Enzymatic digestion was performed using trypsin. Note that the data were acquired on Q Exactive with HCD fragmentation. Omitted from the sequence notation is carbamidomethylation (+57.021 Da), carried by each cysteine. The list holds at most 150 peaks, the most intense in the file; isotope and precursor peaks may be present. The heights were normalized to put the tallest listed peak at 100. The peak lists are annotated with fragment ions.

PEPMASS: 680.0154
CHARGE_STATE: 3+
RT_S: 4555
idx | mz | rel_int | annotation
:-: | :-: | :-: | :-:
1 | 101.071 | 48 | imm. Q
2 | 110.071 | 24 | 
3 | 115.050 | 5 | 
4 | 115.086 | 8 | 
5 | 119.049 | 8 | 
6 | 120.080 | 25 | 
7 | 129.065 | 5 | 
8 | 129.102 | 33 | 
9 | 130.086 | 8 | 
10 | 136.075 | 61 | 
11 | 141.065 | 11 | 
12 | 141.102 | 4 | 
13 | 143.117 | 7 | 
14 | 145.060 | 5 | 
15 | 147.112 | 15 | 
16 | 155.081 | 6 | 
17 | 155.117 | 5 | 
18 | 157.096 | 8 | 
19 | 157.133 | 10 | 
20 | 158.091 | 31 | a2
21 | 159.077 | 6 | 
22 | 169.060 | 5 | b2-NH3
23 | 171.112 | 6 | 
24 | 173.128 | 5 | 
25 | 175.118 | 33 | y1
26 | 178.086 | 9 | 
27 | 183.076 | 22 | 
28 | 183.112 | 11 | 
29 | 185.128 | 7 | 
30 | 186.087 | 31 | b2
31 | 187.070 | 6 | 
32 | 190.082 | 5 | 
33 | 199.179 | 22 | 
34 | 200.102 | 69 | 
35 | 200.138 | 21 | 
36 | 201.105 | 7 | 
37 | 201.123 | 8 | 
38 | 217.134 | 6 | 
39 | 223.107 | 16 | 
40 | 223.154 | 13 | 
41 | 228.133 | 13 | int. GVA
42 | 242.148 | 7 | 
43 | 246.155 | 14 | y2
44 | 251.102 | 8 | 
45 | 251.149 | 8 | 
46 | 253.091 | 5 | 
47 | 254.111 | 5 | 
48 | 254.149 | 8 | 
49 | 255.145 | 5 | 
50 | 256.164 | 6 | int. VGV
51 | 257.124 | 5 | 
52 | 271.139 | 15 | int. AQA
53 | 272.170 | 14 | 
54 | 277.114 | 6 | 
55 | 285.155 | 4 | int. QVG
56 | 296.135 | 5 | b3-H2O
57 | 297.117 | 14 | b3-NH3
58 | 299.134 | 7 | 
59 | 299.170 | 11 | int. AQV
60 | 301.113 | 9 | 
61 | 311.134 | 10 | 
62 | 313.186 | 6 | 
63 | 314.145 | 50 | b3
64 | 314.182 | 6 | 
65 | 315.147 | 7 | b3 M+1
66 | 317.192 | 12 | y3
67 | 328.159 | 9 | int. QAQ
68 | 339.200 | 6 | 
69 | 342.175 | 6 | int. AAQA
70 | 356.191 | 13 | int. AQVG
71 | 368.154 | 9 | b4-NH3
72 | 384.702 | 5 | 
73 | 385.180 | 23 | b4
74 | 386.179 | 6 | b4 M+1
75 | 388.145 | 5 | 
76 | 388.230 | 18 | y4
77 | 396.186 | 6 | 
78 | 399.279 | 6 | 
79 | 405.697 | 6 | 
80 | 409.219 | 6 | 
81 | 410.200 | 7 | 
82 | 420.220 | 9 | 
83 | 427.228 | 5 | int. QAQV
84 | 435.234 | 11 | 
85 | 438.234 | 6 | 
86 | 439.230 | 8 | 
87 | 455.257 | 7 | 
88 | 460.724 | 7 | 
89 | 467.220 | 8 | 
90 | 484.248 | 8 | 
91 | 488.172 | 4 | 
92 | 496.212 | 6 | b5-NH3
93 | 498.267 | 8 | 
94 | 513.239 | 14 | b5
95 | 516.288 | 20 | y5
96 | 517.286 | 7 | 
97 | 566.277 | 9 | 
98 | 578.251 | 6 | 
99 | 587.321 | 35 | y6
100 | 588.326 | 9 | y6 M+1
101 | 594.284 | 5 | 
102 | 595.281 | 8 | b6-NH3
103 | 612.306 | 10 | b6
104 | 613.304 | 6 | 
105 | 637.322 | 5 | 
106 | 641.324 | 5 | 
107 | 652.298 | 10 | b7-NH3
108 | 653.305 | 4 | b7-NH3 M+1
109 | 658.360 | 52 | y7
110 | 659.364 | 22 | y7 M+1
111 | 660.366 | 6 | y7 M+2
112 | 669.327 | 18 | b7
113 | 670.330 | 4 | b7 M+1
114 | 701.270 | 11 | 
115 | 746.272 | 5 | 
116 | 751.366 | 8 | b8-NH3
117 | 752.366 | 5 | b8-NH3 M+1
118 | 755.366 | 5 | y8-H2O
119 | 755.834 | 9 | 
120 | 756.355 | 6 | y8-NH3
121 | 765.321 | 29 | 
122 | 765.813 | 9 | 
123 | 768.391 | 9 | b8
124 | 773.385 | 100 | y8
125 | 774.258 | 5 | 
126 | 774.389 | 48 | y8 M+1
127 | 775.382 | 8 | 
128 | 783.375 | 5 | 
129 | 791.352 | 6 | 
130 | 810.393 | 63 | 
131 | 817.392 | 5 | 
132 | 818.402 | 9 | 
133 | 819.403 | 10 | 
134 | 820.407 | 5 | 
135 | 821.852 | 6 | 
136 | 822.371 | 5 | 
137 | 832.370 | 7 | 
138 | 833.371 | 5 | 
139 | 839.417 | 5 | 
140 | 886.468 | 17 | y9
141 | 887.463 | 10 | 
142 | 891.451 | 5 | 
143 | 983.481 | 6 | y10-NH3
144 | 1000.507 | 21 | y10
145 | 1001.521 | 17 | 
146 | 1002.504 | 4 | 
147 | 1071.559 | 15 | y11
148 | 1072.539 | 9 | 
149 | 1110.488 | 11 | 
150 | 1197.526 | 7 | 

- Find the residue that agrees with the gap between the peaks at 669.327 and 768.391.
  Gap 99.064: valine (V), residue mass 99.068.

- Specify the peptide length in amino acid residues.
  Length: 21 residues.

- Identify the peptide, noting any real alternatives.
  * NAQAQVGVAQANIDAAQAAAR - high, 99%